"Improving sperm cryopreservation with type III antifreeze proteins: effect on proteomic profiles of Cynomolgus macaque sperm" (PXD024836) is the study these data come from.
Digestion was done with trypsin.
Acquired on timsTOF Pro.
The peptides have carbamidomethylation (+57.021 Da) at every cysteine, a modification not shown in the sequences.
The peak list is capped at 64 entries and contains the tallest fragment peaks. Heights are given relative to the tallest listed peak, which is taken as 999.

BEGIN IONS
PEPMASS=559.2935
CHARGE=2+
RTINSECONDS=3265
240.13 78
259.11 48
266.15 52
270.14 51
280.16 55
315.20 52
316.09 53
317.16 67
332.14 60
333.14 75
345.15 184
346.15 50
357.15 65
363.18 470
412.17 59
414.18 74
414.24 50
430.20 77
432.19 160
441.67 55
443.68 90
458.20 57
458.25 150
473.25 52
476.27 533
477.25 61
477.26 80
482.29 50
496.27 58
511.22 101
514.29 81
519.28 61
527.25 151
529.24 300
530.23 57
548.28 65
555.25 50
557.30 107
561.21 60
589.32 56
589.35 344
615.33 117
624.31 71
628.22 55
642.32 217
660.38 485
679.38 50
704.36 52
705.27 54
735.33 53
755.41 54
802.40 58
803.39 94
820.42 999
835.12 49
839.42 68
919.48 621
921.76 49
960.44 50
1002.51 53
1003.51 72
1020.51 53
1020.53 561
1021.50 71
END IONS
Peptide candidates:
- PTVCALLTDK (prob. 99%)
PTMs: only the fixed ones | Share of listed intensity explained: 66% | Bonds covered: 7 of 9 | Cleavage: one end was not made by the enzyme
Labelled peaks: b3-18 = 280.16 | internal CAL = 345.15 | y3-17 = 346.15 | y3 = 363.18 | internal TVCA = 432.19 | b4 = 458.20 | y4 = 476.27 | b5-18 = 511.22 | b5 = 529.24 | y5 = 589.35 | b6-18 = 624.31 | b6 = 642.32 | y6 = 660.38 | b7 = 755.41 | y7-18 = 802.40 | y7-17 = 803.39 | y7 = 820.42 | y8 = 919.48 | y9-18 = 1002.51 | y9-17 = 1003.51 | y9 = 1020.53